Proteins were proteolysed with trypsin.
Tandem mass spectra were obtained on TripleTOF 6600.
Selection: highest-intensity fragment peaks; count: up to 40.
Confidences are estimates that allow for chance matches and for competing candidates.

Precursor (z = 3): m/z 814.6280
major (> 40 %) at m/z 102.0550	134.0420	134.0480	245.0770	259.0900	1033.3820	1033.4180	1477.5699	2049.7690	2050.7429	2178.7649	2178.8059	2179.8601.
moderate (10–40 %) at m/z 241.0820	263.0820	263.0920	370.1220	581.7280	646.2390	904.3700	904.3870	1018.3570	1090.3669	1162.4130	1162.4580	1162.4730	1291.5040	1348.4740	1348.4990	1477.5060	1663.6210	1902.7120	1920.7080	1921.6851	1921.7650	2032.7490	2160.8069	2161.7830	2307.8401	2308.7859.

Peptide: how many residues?
It contains 21 residues.

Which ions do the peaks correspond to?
{"263.0920": "y2+", "904.3700": "b8+", "1033.4180": "b9+", "1162.4580": "b10+", "581.7280": "b10++", "1291.5040": "b11+", "646.2390": "b11++", "1348.4990": "b12+", "1477.5699": "b13+", "1663.6210": "b15+", "1921.6851": "b17+", "2050.7429": "b18+", "245.0770": "y2-H2O+", "2032.7490": "b18-H2O+", "2161.7830": "b19-H2O+", "102.0550": "immonium E"}

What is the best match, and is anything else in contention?
SERGEESEEEEGEGEEEEEED [very high, 99%]

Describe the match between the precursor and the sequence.
Since the calculated m/z is 814.6284, the error works out to -0.5 ppm.

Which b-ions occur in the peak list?
b8, b9, b10, b11, b12, b13, b15, b17 and b18.